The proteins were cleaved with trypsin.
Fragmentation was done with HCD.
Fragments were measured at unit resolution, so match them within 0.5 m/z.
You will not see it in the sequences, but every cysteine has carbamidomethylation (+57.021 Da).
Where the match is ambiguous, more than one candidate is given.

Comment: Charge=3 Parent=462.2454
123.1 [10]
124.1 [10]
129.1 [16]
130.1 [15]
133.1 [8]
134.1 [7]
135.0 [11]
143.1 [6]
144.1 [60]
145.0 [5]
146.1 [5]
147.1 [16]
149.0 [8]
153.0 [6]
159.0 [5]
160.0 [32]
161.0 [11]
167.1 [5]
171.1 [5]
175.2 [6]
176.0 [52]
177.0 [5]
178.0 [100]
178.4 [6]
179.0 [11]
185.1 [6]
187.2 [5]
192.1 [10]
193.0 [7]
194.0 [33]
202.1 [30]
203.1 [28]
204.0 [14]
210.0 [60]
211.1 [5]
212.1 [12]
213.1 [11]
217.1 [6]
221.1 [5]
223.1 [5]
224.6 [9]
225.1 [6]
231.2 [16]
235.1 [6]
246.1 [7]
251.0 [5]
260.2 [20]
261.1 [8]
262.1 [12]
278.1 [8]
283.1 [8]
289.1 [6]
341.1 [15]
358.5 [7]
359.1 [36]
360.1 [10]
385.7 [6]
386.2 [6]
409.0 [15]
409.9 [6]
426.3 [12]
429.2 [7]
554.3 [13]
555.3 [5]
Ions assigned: -
Proposed peptide: not identified